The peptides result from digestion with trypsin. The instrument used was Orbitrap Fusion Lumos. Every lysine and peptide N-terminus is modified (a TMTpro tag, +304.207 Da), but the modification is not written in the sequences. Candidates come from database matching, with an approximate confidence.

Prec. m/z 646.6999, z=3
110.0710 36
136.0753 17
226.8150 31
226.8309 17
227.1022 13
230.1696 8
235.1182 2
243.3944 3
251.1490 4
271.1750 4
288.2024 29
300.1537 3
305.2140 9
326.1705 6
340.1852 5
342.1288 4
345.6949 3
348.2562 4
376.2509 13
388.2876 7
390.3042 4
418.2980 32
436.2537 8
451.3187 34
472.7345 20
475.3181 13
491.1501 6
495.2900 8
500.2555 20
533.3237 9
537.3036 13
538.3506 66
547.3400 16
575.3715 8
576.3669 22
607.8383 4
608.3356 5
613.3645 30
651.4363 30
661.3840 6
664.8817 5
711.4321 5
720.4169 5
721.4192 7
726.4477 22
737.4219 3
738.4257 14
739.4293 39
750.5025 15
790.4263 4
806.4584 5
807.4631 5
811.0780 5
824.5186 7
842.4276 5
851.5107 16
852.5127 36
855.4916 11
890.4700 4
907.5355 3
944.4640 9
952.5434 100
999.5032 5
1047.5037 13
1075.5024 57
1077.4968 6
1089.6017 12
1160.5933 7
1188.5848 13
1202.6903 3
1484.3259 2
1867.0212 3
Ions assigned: 305.2140 cleaved tag; 390.3042 a1+; 418.2980 b1+; 451.3187 y1+; 538.3506 y2+; 547.3400 b2+; 651.4363 y3+; 661.3840 b3+; 750.5025 y4+; 790.4263 b4+; 944.4640 b6+; 1047.5037 a7+; 1075.5024 b7+; 1160.5933 a8+; 1188.5848 b8+
Possible peptides: {"IENEN[Ammonia-loss]GMIVLSK": 0.75, "other": 0.25}